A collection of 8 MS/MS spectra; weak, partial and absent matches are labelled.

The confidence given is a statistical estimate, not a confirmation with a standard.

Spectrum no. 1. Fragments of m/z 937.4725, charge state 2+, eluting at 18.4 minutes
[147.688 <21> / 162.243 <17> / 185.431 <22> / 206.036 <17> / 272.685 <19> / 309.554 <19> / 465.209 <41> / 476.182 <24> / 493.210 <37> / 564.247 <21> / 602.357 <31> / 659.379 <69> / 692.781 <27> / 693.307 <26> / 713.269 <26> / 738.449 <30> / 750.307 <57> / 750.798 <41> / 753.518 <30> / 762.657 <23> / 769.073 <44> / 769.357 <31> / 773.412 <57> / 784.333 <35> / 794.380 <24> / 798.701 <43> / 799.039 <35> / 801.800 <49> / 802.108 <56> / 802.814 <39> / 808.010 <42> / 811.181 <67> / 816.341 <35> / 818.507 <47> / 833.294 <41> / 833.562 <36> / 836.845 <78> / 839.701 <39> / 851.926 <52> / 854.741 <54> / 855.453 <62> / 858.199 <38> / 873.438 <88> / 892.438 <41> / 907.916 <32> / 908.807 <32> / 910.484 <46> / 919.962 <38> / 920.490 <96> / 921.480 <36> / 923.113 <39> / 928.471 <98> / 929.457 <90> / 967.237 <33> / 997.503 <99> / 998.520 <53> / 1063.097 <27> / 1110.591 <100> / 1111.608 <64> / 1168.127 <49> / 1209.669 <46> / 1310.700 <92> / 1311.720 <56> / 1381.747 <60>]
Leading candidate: ASGNYATVISHNPETK[Carbamidomethyl]K (uncertain, 50%); else ASGNYATVISHNPE[Carbamidomethyl]TKK (outside chance, 15%); else ASGNYATVISH[Carbamidomethyl]NPETKK (outside chance, 5%)
The peaks do not settle the modification site.
Peak labels for the first candidate:
[147.688 <21> "?" / 162.243 <17> "?" / 185.431 <22> "?" / 206.036 <17> "?" / 272.685 <19> "?" / 309.554 <19> "?" / 465.209 <41> "a5" / 476.182 <24> "b5-NH3" / 493.210 <37> "b5" / 564.247 <21> "b6" / 602.357 <31> "?" / 659.379 <69> "y5" / 692.781 <27> "?" / 693.307 <26> "?" / 713.269 <26> "?" / 738.449 <30> "?" / 750.307 <57> "?" / 750.798 <41> "?" / 753.518 <30> "?" / 762.657 <23> "?" / 769.073 <44> "?" / 769.357 <31> "?" / 773.412 <57> "y6" / 784.333 <35> "?" / 794.380 <24> "?" / 798.701 <43> "?" / 799.039 <35> "?" / 801.800 <49> "?" / 802.108 <56> "?" / 802.814 <39> "?" / 808.010 <42> "?" / 811.181 <67> "?" / 816.341 <35> "?" / 818.507 <47> "?" / 833.294 <41> "?" / 833.562 <36> "?" / 836.845 <78> "?" / 839.701 <39> "?" / 851.926 <52> "?" / 854.741 <54> "?" / 855.453 <62> "?" / 858.199 <38> "?" / 873.438 <88> "?" / 892.438 <41> "?" / 907.916 <32> "?" / 908.807 <32> "?" / 910.484 <46> "y7" / 919.962 <38> "?" / 920.490 <96> "?" / 921.480 <36> "?" / 923.113 <39> "?" / 928.471 <98> "p-H2O^2" / 929.457 <90> "?" / 967.237 <33> "?" / 997.503 <99> "y8" / 998.520 <53> "?" / 1063.097 <27> "?" / 1110.591 <100> "y9" / 1111.608 <64> "?" / 1168.127 <49> "?" / 1209.669 <46> "y10" / 1310.700 <92> "y11" / 1311.720 <56> "?" / 1381.747 <60> "y12"]

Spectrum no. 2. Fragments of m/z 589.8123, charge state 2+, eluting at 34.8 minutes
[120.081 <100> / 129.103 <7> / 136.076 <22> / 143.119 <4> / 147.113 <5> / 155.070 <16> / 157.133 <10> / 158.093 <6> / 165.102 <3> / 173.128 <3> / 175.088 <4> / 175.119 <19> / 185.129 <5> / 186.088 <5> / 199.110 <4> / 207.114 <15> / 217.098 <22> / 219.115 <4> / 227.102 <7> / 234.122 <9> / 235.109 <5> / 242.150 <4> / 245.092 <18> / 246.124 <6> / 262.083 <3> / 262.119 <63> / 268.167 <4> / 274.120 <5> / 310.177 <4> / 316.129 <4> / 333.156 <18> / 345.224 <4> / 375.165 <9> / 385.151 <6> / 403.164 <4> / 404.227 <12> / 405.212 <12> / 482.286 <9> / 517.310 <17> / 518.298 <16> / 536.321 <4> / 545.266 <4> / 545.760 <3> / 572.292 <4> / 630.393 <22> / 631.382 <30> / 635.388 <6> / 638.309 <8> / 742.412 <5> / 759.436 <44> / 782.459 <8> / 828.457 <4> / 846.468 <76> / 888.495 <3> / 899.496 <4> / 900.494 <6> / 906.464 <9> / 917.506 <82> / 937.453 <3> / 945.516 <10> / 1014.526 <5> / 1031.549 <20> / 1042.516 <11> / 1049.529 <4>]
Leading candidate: FNASQ[Deamidated]LITQR (uncertain, 55%); else FNASQLITQ[Deamidated]R (uncertain, 45%)
The peaks do not settle the modification site.
Organism: Homo sapiens
Peak labels for the first candidate:
[120.081 <100> "Imm-F" / 129.103 <7> "?" / 136.076 <22> "?" / 143.119 <4> "?" / 147.113 <5> "?" / 155.070 <16> "?" / 157.133 <10> "?" / 158.093 <6> "y1-NH3" / 165.102 <3> "?" / 173.128 <3> "?" / 175.088 <4> "?" / 175.119 <19> "y1" / 185.129 <5> "?" / 186.088 <5> "internal NA" / 199.110 <4> "?" / 207.114 <15> "?" / 217.098 <22> "?" / 219.115 <4> "?" / 227.102 <7> "?" / 234.122 <9> "a2" / 235.109 <5> "?" / 242.150 <4> "?" / 245.092 <18> "b2-NH3" / 246.124 <6> "?" / 262.083 <3> "?" / 262.119 <63> "b2" / 268.167 <4> "?" / 274.120 <5> "?" / 310.177 <4> "?" / 316.129 <4> "b3-NH3" / 333.156 <18> "b3" / 345.224 <4> "?" / 375.165 <9> "?" / 385.151 <6> "?" / 403.164 <4> "b4-NH3" / 404.227 <12> "y3" / 405.212 <12> "?" / 482.286 <9> "?" / 517.310 <17> "y4" / 518.298 <16> "?" / 536.321 <4> "?" / 545.266 <4> "?" / 545.760 <3> "?" / 572.292 <4> "?" / 630.393 <22> "y5" / 631.382 <30> "?" / 635.388 <6> "?" / 638.309 <8> "?" / 742.412 <5> "y6-NH3" / 759.436 <44> "y6" / 782.459 <8> "?" / 828.457 <4> "y7-H2O" / 846.468 <76> "y7" / 888.495 <3> "?" / 899.496 <4> "y8-H2O" / 900.494 <6> "?" / 906.464 <9> "?" / 917.506 <82> "y8" / 937.453 <3> "?" / 945.516 <10> "?" / 1014.526 <5> "y9-NH3" / 1031.549 <20> "y9" / 1042.516 <11> "?" / 1049.529 <4> "?"]

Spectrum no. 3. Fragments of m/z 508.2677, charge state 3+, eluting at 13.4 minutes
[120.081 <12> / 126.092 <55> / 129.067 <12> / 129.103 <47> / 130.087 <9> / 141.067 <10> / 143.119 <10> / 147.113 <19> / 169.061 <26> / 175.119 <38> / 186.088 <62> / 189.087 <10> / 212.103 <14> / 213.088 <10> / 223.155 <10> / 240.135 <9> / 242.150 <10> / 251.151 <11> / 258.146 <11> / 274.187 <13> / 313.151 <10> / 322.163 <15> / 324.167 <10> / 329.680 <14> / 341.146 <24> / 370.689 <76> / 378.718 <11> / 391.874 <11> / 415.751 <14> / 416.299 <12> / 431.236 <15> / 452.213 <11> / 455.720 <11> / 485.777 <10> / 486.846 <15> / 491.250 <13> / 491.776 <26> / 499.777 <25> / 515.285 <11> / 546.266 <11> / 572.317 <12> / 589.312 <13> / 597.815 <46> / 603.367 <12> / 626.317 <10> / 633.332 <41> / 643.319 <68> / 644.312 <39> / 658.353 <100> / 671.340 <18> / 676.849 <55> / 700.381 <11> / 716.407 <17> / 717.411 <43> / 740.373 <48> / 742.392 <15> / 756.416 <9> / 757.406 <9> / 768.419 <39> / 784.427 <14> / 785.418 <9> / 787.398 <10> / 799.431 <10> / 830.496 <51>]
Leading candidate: K[Acetyl]SAPDTQERPPVR (favoured, 65%); else [Acetyl]-KSAPDTQERPPVR (outside chance, 20%)
The peaks do not settle the modification site.
Organism: Homo sapiens
Peak labels for the first candidate:
[120.081 <12> "?" / 126.092 <55> "Imm-K(ac)-NH3" / 129.067 <12> "?" / 129.103 <47> "?" / 130.087 <9> "?" / 141.067 <10> "?" / 143.119 <10> "a1" / 147.113 <19> "?" / 169.061 <26> "?" / 175.119 <38> "y1" / 186.088 <62> "?" / 189.087 <10> "?" / 212.103 <14> "?" / 213.088 <10> "?" / 223.155 <10> "?" / 240.135 <9> "b2-H2O" / 242.150 <10> "?" / 251.151 <11> "?" / 258.146 <11> "b2" / 274.187 <13> "y2" / 313.151 <10> "?" / 322.163 <15> "?" / 324.167 <10> "?" / 329.680 <14> "?" / 341.146 <24> "?" / 370.689 <76> "?" / 378.718 <11> "?" / 391.874 <11> "?" / 415.751 <14> "?" / 416.299 <12> "?" / 431.236 <15> "?" / 452.213 <11> "?" / 455.720 <11> "?" / 485.777 <10> "?" / 486.846 <15> "?" / 491.250 <13> "?" / 491.776 <26> "y8^2" / 499.777 <25> "?" / 515.285 <11> "?" / 546.266 <11> "?" / 572.317 <12> "?" / 589.312 <13> "?" / 597.815 <46> "y10^2" / 603.367 <12> "?" / 626.317 <10> "?" / 633.332 <41> "y11^2" / 643.319 <68> "?" / 644.312 <39> "?" / 658.353 <100> "?" / 671.340 <18> "?" / 676.849 <55> "y12^2" / 700.381 <11> "?" / 716.407 <17> "?" / 717.411 <43> "?" / 740.373 <48> "?" / 742.392 <15> "?" / 756.416 <9> "?" / 757.406 <9> "?" / 768.419 <39> "?" / 784.427 <14> "?" / 785.418 <9> "?" / 787.398 <10> "?" / 799.431 <10> "?" / 830.496 <51> "?"]

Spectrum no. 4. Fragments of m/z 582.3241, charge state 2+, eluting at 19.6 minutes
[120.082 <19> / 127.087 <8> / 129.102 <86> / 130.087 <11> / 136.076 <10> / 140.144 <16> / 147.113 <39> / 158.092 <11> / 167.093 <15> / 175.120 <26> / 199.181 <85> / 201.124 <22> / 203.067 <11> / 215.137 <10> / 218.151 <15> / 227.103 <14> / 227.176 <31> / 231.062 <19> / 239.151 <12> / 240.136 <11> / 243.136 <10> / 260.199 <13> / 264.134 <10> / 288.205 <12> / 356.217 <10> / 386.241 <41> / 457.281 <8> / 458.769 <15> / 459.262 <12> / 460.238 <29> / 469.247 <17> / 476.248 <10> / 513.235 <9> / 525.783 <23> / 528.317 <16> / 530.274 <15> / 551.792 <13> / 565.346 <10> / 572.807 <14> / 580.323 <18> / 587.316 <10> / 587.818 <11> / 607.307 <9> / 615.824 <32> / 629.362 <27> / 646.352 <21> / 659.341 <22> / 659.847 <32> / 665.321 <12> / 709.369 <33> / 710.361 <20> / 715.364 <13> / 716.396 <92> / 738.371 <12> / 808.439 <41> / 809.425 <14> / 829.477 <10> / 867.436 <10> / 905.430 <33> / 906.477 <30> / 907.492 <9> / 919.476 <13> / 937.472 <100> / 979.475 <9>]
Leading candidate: LLEVEH[Carbamidomethyl]PAAK (favoured, 75%)
Peak labels:
[120.082 <19> "?" / 127.087 <8> "?" / 129.102 <86> "y1-H2O" / 130.087 <11> "y1-NH3" / 136.076 <10> "?" / 140.144 <16> "?" / 147.113 <39> "y1" / 158.092 <11> "?" / 167.093 <15> "?" / 175.120 <26> "?" / 199.181 <85> "a2" / 201.124 <22> "y2-NH3" / 203.067 <11> "?" / 215.137 <10> "?" / 218.151 <15> "y2" / 227.103 <14> "?" / 227.176 <31> "b2" / 231.062 <19> "?" / 239.151 <12> "?" / 240.136 <11> "internal PAA" / 243.136 <10> "?" / 260.199 <13> "?" / 264.134 <10> "?" / 288.205 <12> "?" / 356.217 <10> "b3" / 386.241 <41> "y4" / 457.281 <8> "?" / 458.769 <15> "?" / 459.262 <12> "?" / 460.238 <29> "y8-H2O^2" / 469.247 <17> "y8^2" / 476.248 <10> "?" / 513.235 <9> "?" / 525.783 <23> "y9^2" / 528.317 <16> "?" / 530.274 <15> "?" / 551.792 <13> "?" / 565.346 <10> "?" / 572.807 <14> "?" / 580.323 <18> "y5" / 587.316 <10> "?" / 587.818 <11> "?" / 607.307 <9> "?" / 615.824 <32> "?" / 629.362 <27> "?" / 646.352 <21> "?" / 659.341 <22> "?" / 659.847 <32> "?" / 665.321 <12> "?" / 709.369 <33> "y6" / 710.361 <20> "?" / 715.364 <13> "?" / 716.396 <92> "?" / 738.371 <12> "?" / 808.439 <41> "y7" / 809.425 <14> "?" / 829.477 <10> "?" / 867.436 <10> "?" / 905.430 <33> "?" / 906.477 <30> "?" / 907.492 <9> "?" / 919.476 <13> "y8-H2O" / 937.472 <100> "y8" / 979.475 <9> "?"]

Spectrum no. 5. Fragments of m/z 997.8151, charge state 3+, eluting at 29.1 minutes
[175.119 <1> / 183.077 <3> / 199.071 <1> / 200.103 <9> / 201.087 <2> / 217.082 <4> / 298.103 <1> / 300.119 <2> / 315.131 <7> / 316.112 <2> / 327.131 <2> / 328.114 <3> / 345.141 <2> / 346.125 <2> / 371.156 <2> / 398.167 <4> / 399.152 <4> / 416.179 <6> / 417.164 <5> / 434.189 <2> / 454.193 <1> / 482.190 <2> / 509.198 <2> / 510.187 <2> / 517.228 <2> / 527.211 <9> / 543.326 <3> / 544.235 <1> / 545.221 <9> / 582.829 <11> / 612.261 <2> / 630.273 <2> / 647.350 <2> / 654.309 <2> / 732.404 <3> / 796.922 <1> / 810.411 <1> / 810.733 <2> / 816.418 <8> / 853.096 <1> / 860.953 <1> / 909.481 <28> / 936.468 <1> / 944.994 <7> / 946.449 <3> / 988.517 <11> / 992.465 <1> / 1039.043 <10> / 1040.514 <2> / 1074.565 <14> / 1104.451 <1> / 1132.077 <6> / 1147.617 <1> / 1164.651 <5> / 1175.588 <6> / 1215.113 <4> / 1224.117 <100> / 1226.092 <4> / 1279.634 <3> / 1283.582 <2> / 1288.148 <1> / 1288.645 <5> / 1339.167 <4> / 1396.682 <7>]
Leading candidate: AQDTQ[Deamidated]PSDATSAPGAEGLEPPAAREPALSR (secure, 98%)
Bonds covered: 18 of 29
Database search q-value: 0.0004
Organism: Homo sapiens
Peak labels:
[175.119 <1> "y1" / 183.077 <3> "b2-NH3" / 199.071 <1> "internal DT-H2O" / 200.103 <9> "b2" / 201.087 <2> "internal AE" / 217.082 <4> "internal DT" / 298.103 <1> "b3-NH3" / 300.119 <2> "internal PSD" / 315.131 <7> "b3" / 316.112 <2> "?" / 327.131 <2> "internal QDT-H2O" / 328.114 <3> "internal DTQ[Deamidated]-H2O" / 345.141 <2> "internal QDT" / 346.125 <2> "internal DTQ[Deamidated]" / 371.156 <2> "internal PSDA" / 398.167 <4> "b4-H2O" / 399.152 <4> "b4-NH3" / 416.179 <6> "b4" / 417.164 <5> "?" / 434.189 <2> "?" / 454.193 <1> "?" / 482.190 <2> "?" / 509.198 <2> "?" / 510.187 <2> "?" / 517.228 <2> "a5" / 527.211 <9> "b5-H2O" / 543.326 <3> "y5" / 544.235 <1> "?" / 545.221 <9> "b5" / 582.829 <11> "y11^2" / 612.261 <2> "?" / 630.273 <2> "?" / 647.350 <2> "y12^2" / 654.309 <2> "?" / 732.404 <3> "y14^2" / 796.922 <1> "y15^2" / 810.411 <1> "?" / 810.733 <2> "?" / 816.418 <8> "?" / 853.096 <1> "?" / 860.953 <1> "y17^2" / 909.481 <28> "y18^2" / 936.468 <1> "?" / 944.994 <7> "y19^2" / 946.449 <3> "?" / 988.517 <11> "y20^2" / 992.465 <1> "?" / 1039.043 <10> "y21^2" / 1040.514 <2> "?" / 1074.565 <14> "y22^2" / 1104.451 <1> "?" / 1132.077 <6> "y23^2" / 1147.617 <1> "y11-NH3" / 1164.651 <5> "y11" / 1175.588 <6> "y24^2" / 1215.113 <4> "y25-H2O^2" / 1224.117 <100> "y25^2" / 1226.092 <4> "?" / 1279.634 <3> "y26-H2O^2" / 1283.582 <2> "?" / 1288.148 <1> "?" / 1288.645 <5> "y26^2" / 1339.167 <4> "y27^2" / 1396.682 <7> "y28^2"]

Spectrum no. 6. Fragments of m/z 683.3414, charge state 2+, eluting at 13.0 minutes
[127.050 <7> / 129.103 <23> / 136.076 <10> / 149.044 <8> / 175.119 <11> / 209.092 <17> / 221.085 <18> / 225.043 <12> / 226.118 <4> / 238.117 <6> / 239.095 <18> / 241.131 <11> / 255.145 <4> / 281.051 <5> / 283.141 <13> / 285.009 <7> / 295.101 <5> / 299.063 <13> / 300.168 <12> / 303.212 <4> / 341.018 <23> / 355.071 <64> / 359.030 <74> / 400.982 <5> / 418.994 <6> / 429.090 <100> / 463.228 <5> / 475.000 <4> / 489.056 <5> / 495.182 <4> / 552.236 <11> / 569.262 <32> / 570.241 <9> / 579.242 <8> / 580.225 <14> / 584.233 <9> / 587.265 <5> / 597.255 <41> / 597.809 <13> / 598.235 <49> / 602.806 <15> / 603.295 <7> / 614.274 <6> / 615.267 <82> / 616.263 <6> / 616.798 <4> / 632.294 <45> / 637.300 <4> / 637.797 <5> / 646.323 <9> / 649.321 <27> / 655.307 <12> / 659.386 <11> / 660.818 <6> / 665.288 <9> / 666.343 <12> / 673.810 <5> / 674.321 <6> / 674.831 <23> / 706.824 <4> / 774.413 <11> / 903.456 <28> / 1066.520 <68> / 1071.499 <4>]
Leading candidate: NK[Carbamidomethyl]YEDEINKR (uncertain, 45%); else [Carbamidomethyl]-NKYEDEINKR (outside chance, 30%)
The peaks do not settle the modification site.
Peak labels for the first candidate:
[127.050 <7> "?" / 129.103 <23> "?" / 136.076 <10> "Imm-Y" / 149.044 <8> "?" / 175.119 <11> "y1" / 209.092 <17> "?" / 221.085 <18> "?" / 225.043 <12> "?" / 226.118 <4> "?" / 238.117 <6> "?" / 239.095 <18> "?" / 241.131 <11> "?" / 255.145 <4> "?" / 281.051 <5> "?" / 283.141 <13> "b2-NH3" / 285.009 <7> "?" / 295.101 <5> "?" / 299.063 <13> "?" / 300.168 <12> "b2" / 303.212 <4> "y2" / 341.018 <23> "?" / 355.071 <64> "?" / 359.030 <74> "?" / 400.982 <5> "?" / 418.994 <6> "?" / 429.090 <100> "?" / 463.228 <5> "b3" / 475.000 <4> "?" / 489.056 <5> "?" / 495.182 <4> "?" / 552.236 <11> "?" / 569.262 <32> "?" / 570.241 <9> "?" / 579.242 <8> "?" / 580.225 <14> "?" / 584.233 <9> "?" / 587.265 <5> "?" / 597.255 <41> "?" / 597.809 <13> "?" / 598.235 <49> "?" / 602.806 <15> "?" / 603.295 <7> "?" / 614.274 <6> "?" / 615.267 <82> "?" / 616.263 <6> "?" / 616.798 <4> "?" / 632.294 <45> "?" / 637.300 <4> "?" / 637.797 <5> "?" / 646.323 <9> "?" / 649.321 <27> "?" / 655.307 <12> "?" / 659.386 <11> "y5" / 660.818 <6> "?" / 665.288 <9> "?" / 666.343 <12> "?" / 673.810 <5> "?" / 674.321 <6> "?" / 674.831 <23> "p-NH3^2" / 706.824 <4> "?" / 774.413 <11> "y6" / 903.456 <28> "y7" / 1066.520 <68> "y8" / 1071.499 <4> "?"]

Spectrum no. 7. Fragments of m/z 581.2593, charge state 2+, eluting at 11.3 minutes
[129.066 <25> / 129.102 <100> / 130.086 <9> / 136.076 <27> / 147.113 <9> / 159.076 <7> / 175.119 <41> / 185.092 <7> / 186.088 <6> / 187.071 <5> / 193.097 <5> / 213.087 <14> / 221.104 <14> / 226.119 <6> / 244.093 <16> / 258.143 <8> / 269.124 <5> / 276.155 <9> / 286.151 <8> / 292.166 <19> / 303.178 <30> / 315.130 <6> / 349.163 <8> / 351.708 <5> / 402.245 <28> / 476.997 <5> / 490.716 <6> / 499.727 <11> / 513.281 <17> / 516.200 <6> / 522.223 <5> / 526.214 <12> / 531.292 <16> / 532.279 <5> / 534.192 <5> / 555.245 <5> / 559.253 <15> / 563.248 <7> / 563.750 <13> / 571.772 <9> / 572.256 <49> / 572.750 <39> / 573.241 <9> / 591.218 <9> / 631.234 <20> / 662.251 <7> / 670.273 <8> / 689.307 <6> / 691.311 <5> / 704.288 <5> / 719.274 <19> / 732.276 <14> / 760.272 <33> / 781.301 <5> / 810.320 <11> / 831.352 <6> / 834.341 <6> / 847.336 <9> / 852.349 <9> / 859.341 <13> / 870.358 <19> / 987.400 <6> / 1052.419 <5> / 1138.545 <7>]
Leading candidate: YKAEDEVQR and an aluminium ion in place of three protons (+23.958 Da), position not fixed by the fragments (probable, 90%)
Peak labels:
[129.066 <25> "?" / 129.102 <100> "?" / 130.086 <9> "?" / 136.076 <27> "Imm-Y" / 147.113 <9> "?" / 159.076 <7> "?" / 175.119 <41> "y1" / 185.092 <7> "?" / 186.088 <6> "?" / 187.071 <5> "?" / 193.097 <5> "?" / 213.087 <14> "?" / 221.104 <14> "?" / 226.119 <6> "?" / 244.093 <16> "?" / 258.143 <8> "?" / 269.124 <5> "?" / 276.155 <9> "?" / 286.151 <8> "y2-NH3" / 292.166 <19> "b2" / 303.178 <30> "y2" / 315.130 <6> "?" / 349.163 <8> "?" / 351.708 <5> "?" / 402.245 <28> "y3" / 476.997 <5> "?" / 490.716 <6> "y8-H2O^2" / 499.727 <11> "y8^2" / 513.281 <17> "y4-H2O" / 516.200 <6> "?" / 522.223 <5> "?" / 526.214 <12> "?" / 531.292 <16> "y4" / 532.279 <5> "?" / 534.192 <5> "?" / 555.245 <5> "?" / 559.253 <15> "?" / 563.248 <7> "?" / 563.750 <13> "?" / 571.772 <9> "?" / 572.256 <49> "p-H2O^2" / 572.750 <39> "p-NH3^2" / 573.241 <9> "?" / 591.218 <9> "?" / 631.234 <20> "b5" / 662.251 <7> "?" / 670.273 <8> "y5" / 689.307 <6> "?" / 691.311 <5> "?" / 704.288 <5> "?" / 719.274 <19> "?" / 732.276 <14> "a6" / 760.272 <33> "b6" / 781.301 <5> "y6-H2O" / 810.320 <11> "?" / 831.352 <6> "a7" / 834.341 <6> "?" / 847.336 <9> "?" / 852.349 <9> "y7-H2O" / 859.341 <13> "b7" / 870.358 <19> "y7" / 987.400 <6> "b8" / 1052.419 <5> "?" / 1138.545 <7> "?"]

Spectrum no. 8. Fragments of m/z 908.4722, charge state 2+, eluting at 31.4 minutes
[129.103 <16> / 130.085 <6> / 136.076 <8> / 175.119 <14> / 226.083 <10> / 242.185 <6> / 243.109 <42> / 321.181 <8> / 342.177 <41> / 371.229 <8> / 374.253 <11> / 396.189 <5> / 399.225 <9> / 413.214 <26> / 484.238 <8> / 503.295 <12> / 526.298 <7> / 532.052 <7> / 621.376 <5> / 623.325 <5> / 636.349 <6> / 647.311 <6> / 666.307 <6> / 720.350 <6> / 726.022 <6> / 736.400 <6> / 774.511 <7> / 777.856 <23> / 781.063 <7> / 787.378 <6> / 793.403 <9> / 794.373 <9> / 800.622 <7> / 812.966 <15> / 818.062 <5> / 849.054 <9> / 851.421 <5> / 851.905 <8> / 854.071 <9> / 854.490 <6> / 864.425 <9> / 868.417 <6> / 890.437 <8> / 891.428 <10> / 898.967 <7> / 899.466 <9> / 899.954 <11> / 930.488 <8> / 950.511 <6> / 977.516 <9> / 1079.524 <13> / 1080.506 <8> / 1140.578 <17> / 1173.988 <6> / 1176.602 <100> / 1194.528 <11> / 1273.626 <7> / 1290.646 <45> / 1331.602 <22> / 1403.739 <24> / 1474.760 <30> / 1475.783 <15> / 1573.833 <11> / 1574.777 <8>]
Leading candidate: NQVALNPQ[Deamidated]NTVFDAKR (probable, 95%)
Bonds covered: 9 of 15
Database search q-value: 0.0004
Organism: Homo sapiens
Peak labels:
[129.103 <16> "?" / 130.085 <6> "?" / 136.076 <8> "?" / 175.119 <14> "y1" / 226.083 <10> "b2-NH3" / 242.185 <6> "?" / 243.109 <42> "b2" / 321.181 <8> "?" / 342.177 <41> "b3" / 371.229 <8> "?" / 374.253 <11> "y3" / 396.189 <5> "b4-NH3" / 399.225 <9> "?" / 413.214 <26> "b4" / 484.238 <8> "?" / 503.295 <12> "?" / 526.298 <7> "b5" / 532.052 <7> "?" / 621.376 <5> "?" / 623.325 <5> "?" / 636.349 <6> "y5" / 647.311 <6> "?" / 666.307 <6> "?" / 720.350 <6> "?" / 726.022 <6> "?" / 736.400 <6> "?" / 774.511 <7> "?" / 777.856 <23> "?" / 781.063 <7> "?" / 787.378 <6> "?" / 793.403 <9> "?" / 794.373 <9> "?" / 800.622 <7> "?" / 812.966 <15> "?" / 818.062 <5> "?" / 849.054 <9> "?" / 851.421 <5> "?" / 851.905 <8> "?" / 854.071 <9> "?" / 854.490 <6> "?" / 864.425 <9> "?" / 868.417 <6> "?" / 890.437 <8> "?" / 891.428 <10> "?" / 898.967 <7> "?" / 899.466 <9> "p-H2O^2" / 899.954 <11> "p-NH3^2" / 930.488 <8> "?" / 950.511 <6> "y8" / 977.516 <9> "?" / 1079.524 <13> "?" / 1080.506 <8> "?" / 1140.578 <17> "?" / 1173.988 <6> "?" / 1176.602 <100> "y10" / 1194.528 <11> "?" / 1273.626 <7> "y11-NH3" / 1290.646 <45> "y11" / 1331.602 <22> "?" / 1403.739 <24> "y12" / 1474.760 <30> "y13" / 1475.783 <15> "?" / 1573.833 <11> "y14" / 1574.777 <8> "?"]

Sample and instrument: This sample is of Homo sapiens origin. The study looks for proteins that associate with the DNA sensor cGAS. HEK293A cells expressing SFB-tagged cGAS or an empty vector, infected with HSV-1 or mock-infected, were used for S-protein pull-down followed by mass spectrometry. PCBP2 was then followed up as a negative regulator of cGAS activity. Conditions of this sample: strain: HEK293A; material: cell lysate immunoprecipitate; extract: S-protein agarose pull-down, SDS-PAGE gel slices, trypsin digest. Enzyme: trypsin. The instrument in this experiment was LTQ Orbitrap Elite; ions were fragmented by HCD.